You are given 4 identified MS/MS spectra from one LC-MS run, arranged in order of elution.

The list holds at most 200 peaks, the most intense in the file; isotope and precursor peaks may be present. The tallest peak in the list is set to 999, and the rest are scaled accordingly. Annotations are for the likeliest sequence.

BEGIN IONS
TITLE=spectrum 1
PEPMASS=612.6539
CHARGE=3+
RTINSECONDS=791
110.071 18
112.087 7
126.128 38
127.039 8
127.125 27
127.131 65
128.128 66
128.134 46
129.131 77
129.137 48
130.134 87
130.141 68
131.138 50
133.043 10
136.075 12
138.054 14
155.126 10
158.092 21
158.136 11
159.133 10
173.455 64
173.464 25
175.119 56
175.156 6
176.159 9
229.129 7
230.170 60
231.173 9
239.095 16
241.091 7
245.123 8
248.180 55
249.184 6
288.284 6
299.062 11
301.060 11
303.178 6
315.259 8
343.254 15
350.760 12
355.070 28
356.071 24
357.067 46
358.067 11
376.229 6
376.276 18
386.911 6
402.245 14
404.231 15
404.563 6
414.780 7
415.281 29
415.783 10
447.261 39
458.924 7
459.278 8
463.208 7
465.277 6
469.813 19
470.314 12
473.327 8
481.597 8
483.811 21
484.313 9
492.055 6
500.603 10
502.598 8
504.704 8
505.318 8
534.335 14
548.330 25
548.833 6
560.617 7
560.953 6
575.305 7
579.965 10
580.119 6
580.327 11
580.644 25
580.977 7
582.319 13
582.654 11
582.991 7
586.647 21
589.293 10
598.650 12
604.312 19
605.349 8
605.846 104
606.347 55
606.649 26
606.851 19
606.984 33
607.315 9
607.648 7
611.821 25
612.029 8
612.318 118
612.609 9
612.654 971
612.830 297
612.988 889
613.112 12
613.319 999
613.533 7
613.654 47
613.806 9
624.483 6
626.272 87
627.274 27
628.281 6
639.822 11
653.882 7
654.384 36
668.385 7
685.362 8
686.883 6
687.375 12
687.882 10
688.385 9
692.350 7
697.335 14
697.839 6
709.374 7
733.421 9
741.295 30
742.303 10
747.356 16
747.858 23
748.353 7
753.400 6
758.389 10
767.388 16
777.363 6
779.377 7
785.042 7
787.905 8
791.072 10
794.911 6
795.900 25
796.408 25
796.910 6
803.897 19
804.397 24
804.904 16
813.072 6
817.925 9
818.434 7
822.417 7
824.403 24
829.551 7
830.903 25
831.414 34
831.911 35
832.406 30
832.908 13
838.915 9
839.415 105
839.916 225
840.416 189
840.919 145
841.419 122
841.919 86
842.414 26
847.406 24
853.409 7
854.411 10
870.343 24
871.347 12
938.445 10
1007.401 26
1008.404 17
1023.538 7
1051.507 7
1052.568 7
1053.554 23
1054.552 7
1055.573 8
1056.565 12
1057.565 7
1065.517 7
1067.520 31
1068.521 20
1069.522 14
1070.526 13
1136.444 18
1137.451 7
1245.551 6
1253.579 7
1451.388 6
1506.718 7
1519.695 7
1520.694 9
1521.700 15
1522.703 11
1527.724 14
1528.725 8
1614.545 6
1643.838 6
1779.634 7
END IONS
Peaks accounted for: 175.119 (y1), 303.178 (y3), 463.208 (y4), 626.272 (y5), 741.295 (y6), 870.343 (y7), 1007.401 (y8), 1136.444 (y9), 747.356 (y10(2+)), 343.254 (b1), 350.760 (b2(2+)), 829.551 (b3), 415.281 (b3(2+)), 483.811 (b4(2+)), 548.330 (b5(2+)), 605.846 (b6(2+)), 687.375 (b7(2+)), 767.388 (b8(2+)), 795.900 (b9(2+)), 831.414 (b10(2+)), 158.092 (y1-17), 229.129 (y2-17), 758.389 (b8-18(2+)), 1643.838 (b10-18), 822.417 (b10-18(2+)), 315.259 (a1), 606.649 (parent-18(3+)), 606.984 (parent-17(3+)), 612.654 (parent(3+)), 110.071 (immonium H), 112.087 (immonium R-17), 133.043 (immonium C(cam)), 136.075 (immonium Y), 230.170 (whole tag), 126.128 (reporter), 127.125 (reporter), 127.131 (reporter), 128.128 (reporter), 128.134 (reporter), 129.131 (reporter), 129.137 (reporter), 130.134 (reporter), 130.141 (reporter), 131.138 (reporter), 231.173 (whole tag isotope), 415.783 (b3(2+) isotope), 484.313 (b4(2+) isotope), 548.833 (b5(2+) isotope), 606.347 (b6(2+) isotope), 606.851 (b6(2+) 2nd isotope), 607.315 (parent-17(3+) isotope), 607.648 (parent-17(3+) 2nd isotope), 612.988 (parent(3+) isotope), 613.319 (parent(3+) 2nd isotope), 613.654 (parent(3+) 3rd isotope), 627.274 (y5 isotope), 628.281 (y5 2nd isotope), 687.882 (b7(2+) isotope), 688.385 (b7(2+) 2nd isotope), 742.303 (y6 isotope), 747.858 (y10(2+) isotope), 748.353 (y10(2+) 2nd isotope), 796.408 (b9(2+) isotope), 796.910 (b9(2+) 2nd isotope), 831.911 (b10(2+) isotope), 832.406 (b10(2+) 2nd isotope), 832.908 (b10(2+) 3rd isotope), 871.347 (y7 isotope), 1008.404 (y8 isotope), 1137.451 (y9 isotope)
Top hit: (tmt)-LK(tmt)EHEDYC(cam)GAR 99%
Formula: C73[13C]8H128N20[15N]2O24S | Precursor error: -0.2 ppm | Explained intensity: 62%

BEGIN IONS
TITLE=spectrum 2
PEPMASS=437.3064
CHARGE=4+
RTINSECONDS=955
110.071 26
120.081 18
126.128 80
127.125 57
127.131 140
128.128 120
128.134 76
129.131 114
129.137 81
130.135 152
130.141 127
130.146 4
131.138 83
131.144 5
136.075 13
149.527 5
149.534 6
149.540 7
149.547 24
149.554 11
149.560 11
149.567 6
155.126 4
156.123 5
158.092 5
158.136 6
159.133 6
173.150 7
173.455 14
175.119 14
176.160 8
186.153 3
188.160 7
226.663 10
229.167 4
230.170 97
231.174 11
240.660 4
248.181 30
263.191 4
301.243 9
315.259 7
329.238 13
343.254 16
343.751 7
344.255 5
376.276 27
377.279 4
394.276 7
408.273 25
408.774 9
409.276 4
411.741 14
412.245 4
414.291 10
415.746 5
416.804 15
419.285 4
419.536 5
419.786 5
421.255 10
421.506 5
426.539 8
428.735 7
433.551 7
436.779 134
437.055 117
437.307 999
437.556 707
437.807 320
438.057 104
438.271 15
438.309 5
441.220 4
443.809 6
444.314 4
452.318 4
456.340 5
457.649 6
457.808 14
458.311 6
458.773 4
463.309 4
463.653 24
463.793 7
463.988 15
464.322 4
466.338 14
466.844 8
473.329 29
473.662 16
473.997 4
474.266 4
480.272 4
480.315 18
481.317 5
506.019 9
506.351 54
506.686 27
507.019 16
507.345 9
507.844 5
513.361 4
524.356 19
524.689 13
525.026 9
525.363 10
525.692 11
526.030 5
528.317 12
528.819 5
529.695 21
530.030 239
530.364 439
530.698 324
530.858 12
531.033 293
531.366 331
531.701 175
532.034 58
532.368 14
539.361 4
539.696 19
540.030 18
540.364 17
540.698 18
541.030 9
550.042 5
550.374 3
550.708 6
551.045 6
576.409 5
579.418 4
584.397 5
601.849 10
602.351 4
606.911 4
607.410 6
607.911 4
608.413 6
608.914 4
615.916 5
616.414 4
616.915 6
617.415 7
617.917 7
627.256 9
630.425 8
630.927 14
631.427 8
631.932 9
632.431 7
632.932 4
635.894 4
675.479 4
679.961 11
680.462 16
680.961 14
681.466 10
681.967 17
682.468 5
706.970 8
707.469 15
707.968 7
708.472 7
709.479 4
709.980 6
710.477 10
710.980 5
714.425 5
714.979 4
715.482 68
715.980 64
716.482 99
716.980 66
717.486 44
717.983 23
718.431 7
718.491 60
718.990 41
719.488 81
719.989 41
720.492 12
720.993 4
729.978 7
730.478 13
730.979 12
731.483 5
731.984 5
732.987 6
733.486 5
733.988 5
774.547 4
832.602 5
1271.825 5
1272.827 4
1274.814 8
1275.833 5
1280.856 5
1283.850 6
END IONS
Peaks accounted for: 376.276 (y1), 832.602 (y3), 416.804 (y3(2+)), 466.338 (y4(2+)), 530.858 (y5(2+)), 473.329 (y6(3+)), 329.238 (b1), 343.751 (b2(2+)), 408.273 (b3(2+)), 457.808 (b4(2+)), 507.345 (b5(2+)), 457.649 (b6(3+)), 301.243 (a1), 437.307 (parent(4+)), 230.170 (whole tag), 126.128 (reporter), 127.125 (reporter), 127.131 (reporter), 128.128 (reporter), 128.134 (reporter), 129.131 (reporter), 129.137 (reporter), 130.135 (reporter), 130.141 (reporter), 130.146 (reporter), 131.138 (reporter), 131.144 (reporter), 231.174 (whole tag isotope), 344.255 (b2(2+) isotope), 377.279 (y1 isotope), 408.774 (b3(2+) isotope), 409.276 (b3(2+) 2nd isotope), 437.556 (parent(4+) isotope), 437.807 (parent(4+) 2nd isotope), 438.057 (parent(4+) 3rd isotope), 458.311 (b4(2+) isotope), 466.844 (y4(2+) isotope), 473.662 (y6(3+) isotope), 473.997 (y6(3+) 2nd isotope), 507.844 (b5(2+) isotope)
Top hit: (tmt)-VK(tmt)EVVK(tmt)K(tmt) 90%
Formula: C70[13C]16H152N14[15N]4O18 | Precursor error: +0.8 ppm | Explained intensity: 47%

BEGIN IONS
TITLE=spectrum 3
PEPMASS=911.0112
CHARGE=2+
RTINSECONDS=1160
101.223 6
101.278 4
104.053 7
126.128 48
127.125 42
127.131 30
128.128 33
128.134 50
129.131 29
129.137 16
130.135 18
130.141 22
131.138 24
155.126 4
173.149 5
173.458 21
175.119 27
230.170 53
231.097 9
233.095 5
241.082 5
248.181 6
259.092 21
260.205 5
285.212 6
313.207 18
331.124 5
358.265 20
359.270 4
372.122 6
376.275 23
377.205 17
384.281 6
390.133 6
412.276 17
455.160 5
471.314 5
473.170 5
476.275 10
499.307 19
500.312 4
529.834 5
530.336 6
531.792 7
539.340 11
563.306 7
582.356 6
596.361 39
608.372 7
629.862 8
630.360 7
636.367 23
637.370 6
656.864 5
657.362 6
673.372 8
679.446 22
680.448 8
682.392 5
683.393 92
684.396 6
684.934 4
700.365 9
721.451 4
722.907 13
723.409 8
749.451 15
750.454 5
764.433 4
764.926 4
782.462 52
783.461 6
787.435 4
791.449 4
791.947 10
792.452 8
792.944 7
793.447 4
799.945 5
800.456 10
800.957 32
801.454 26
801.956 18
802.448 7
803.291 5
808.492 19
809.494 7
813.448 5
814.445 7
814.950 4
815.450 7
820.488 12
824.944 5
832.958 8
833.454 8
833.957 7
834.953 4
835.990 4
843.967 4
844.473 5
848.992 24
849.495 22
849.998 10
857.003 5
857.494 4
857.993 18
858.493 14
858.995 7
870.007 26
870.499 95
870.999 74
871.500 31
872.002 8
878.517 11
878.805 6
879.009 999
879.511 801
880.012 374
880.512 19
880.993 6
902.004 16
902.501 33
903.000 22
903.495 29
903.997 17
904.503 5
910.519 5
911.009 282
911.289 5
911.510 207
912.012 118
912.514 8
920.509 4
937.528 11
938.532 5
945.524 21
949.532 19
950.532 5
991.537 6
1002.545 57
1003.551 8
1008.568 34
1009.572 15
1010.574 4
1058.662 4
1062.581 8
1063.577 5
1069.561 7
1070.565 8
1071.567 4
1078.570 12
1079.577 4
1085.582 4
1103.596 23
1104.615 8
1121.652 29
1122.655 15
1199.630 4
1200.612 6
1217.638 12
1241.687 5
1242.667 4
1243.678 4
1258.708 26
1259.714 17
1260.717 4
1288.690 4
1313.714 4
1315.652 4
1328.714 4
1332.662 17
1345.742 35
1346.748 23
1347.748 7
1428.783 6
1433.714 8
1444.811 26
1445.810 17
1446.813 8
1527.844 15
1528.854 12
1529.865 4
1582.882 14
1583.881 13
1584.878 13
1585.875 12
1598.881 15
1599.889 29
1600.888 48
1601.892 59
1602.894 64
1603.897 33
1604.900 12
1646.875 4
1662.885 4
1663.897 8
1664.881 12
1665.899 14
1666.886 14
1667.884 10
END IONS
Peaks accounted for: 175.119 (y1), 679.446 (y3), 808.492 (y4), 937.528 (y5), 1008.568 (y6), 1121.652 (y7), 1258.708 (y8), 629.862 (y8(2+)), 1345.742 (y9), 673.372 (y9(2+)), 1444.811 (y10), 722.907 (y10(2+)), 377.205 (b1), 476.275 (b2), 563.306 (b3), 700.365 (b4), 813.448 (b5), 920.509 (y5-17), 991.537 (y6-17), 1104.615 (y7-17), 1241.687 (y8-17), 1328.714 (y9-17), 412.276 (b2-64), 499.307 (b3-64), 636.367 (b4-64), 749.451 (b5-64), 820.488 (b6-64), 949.532 (b7-64), 1078.570 (b8-64), 879.009 (parent-64(2+)), 902.004 (parent-18(2+)), 902.501 (parent-17(2+)), 911.009 (parent(2+)), 104.053 (immonium M), 230.170 (whole tag), 126.128 (reporter), 127.125 (reporter), 127.131 (reporter), 128.128 (reporter), 128.134 (reporter), 129.131 (reporter), 129.137 (reporter), 130.135 (reporter), 130.141 (reporter), 131.138 (reporter), 500.312 (b3-64 isotope), 630.360 (y8(2+) isotope), 637.370 (b4-64 isotope), 680.448 (y3 isotope), 723.409 (y10(2+) isotope), 750.454 (b5-64 isotope), 809.494 (y4 isotope), 879.511 (parent-64(2+) isotope), 880.012 (parent-64(2+) 2nd isotope), 880.512 (parent-64(2+) 3rd isotope), 903.000 (parent-17(2+) isotope), 903.495 (parent-17(2+) 2nd isotope), 903.997 (parent-17(2+) 3rd isotope), 911.510 (parent(2+) isotope), 912.012 (parent(2+) 2nd isotope), 912.514 (parent(2+) 3rd isotope), 938.532 (y5 isotope), 950.532 (b7-64 isotope), 1009.572 (y6 isotope), 1010.574 (y6 2nd isotope), 1079.577 (b8-64 isotope), 1122.655 (y7 isotope), 1259.714 (y8 isotope), 1260.717 (y8 2nd isotope), 1346.748 (y9 isotope), 1347.748 (y9 2nd isotope), 1445.810 (y10 isotope), 1446.813 (y10 2nd isotope)
Top hit: (tmt)-M(ox)VSHLAEEFK(tmt)R 90%
Formula: C75[13C]8H135N19[15N]2O22S | Precursor error: +3.2 ppm | Explained intensity: 70%

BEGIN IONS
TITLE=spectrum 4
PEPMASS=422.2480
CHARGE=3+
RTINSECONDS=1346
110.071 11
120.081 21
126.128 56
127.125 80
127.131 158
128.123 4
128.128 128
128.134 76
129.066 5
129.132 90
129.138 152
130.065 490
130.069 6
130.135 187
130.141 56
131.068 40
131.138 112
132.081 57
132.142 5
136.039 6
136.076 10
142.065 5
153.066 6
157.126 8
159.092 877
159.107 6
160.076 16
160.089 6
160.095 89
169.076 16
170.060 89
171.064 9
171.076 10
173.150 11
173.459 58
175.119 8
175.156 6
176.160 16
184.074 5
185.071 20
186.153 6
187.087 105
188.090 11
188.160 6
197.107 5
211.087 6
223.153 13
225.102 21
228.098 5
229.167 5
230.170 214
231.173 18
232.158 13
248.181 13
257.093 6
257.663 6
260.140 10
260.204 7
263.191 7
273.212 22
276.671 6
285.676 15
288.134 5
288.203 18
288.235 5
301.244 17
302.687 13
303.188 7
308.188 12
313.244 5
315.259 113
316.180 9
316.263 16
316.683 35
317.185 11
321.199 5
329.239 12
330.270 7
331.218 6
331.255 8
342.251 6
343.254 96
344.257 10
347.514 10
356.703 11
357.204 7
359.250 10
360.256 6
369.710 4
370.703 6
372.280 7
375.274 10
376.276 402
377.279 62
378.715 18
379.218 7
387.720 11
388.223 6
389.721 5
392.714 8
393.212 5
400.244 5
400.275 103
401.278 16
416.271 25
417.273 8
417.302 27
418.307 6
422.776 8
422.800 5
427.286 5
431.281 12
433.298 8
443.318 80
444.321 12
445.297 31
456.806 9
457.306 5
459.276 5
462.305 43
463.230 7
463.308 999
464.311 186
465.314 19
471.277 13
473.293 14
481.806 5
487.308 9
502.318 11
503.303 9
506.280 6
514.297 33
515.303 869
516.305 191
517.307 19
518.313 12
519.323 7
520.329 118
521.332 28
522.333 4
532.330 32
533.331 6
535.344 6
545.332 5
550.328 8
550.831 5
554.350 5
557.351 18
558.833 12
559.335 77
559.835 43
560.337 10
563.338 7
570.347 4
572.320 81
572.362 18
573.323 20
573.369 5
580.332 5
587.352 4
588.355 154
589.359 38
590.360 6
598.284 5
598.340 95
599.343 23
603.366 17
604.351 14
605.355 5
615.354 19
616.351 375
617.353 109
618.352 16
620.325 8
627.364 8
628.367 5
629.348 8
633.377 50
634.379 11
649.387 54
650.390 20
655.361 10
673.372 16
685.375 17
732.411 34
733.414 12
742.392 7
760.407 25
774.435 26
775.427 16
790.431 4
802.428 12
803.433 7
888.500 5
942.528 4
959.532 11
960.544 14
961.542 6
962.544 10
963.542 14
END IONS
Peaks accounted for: 376.276 (y1), 463.308 (y2), 232.158 (y2(2+)), 649.387 (y3), 343.254 (b1), 400.275 (b2), 515.303 (b3), 616.351 (b4), 802.428 (b5), 359.250 (y1-17), 445.297 (y2-18), 223.153 (y2-18(2+)), 316.683 (y3-17(2+)), 598.340 (b4-18), 315.259 (a1), 372.280 (a2), 487.308 (a3), 588.355 (a4), 774.435 (a5), 260.140 (internal TW-28), 288.134 (internal TW), 159.092 (immonium W), 230.170 (whole tag), 126.128 (reporter), 127.125 (reporter), 127.131 (reporter), 128.123 (reporter), 128.128 (reporter), 128.134 (reporter), 129.132 (reporter), 129.138 (reporter), 130.135 (reporter), 130.141 (reporter), 131.138 (reporter), 132.142 (reporter isotope), 231.173 (whole tag isotope), 316.263 (a1 isotope), 317.185 (y3-17(2+) isotope), 344.257 (b1 isotope), 377.279 (y1 isotope), 401.278 (b2 isotope), 464.311 (y2 isotope), 465.314 (y2 2nd isotope), 516.305 (b3 isotope), 517.307 (b3 2nd isotope), 518.313 (b3 3rd isotope), 589.359 (a4 isotope), 590.360 (a4 2nd isotope), 599.343 (b4-18 isotope), 617.353 (b4 isotope), 618.352 (b4 2nd isotope), 650.390 (y3 isotope), 803.433 (b5 isotope)
Top hit: (tmt)-IGDTWSK(tmt) 98%
Formula: C52[13C]8H95N11[15N]2O16 | Precursor error: -0.6 ppm | Explained intensity: 70%

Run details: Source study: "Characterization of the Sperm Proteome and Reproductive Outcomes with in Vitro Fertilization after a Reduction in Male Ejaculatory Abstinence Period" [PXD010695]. Sample source (organism): Homo sapiens. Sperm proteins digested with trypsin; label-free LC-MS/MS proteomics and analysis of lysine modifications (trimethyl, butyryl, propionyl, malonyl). The sample: material: sperm from semen; clinical group: normal. Digested with trypsin. Acquisition details: instrument Orbitrap Fusion, fragmentation HCD.